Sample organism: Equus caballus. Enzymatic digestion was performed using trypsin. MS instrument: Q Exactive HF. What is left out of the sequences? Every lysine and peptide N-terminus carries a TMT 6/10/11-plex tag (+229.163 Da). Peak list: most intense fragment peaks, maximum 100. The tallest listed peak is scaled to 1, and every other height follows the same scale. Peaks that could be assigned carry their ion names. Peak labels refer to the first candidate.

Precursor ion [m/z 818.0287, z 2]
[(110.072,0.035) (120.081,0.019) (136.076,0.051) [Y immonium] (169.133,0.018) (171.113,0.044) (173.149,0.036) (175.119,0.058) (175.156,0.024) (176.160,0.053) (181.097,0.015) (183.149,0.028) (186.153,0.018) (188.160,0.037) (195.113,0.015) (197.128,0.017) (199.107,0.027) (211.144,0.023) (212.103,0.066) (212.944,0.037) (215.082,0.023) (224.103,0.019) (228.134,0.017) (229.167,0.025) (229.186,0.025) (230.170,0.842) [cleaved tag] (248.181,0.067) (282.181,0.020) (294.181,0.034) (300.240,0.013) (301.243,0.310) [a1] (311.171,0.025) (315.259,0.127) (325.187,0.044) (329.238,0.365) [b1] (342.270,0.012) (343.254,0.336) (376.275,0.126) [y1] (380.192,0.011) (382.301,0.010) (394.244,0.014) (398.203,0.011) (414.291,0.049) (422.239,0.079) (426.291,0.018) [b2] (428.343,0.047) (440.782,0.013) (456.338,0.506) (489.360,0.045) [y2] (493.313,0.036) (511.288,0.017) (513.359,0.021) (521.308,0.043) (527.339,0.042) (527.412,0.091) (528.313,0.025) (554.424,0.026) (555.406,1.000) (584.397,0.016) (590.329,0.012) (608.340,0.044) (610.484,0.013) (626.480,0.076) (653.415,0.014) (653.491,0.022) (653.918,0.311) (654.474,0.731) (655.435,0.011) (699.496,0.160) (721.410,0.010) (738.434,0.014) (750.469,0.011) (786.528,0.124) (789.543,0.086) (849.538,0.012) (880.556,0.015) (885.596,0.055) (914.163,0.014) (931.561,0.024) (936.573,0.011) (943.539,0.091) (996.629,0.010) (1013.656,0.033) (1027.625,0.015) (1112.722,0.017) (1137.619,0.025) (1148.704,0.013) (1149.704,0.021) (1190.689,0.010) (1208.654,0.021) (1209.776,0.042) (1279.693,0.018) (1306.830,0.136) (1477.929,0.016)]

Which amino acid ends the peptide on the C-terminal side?
It is lysine (K).

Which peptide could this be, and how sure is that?
VPSIYKLK, 90%

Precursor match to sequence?
Error in ppm: -19.0 (calculated m/z 818.0443).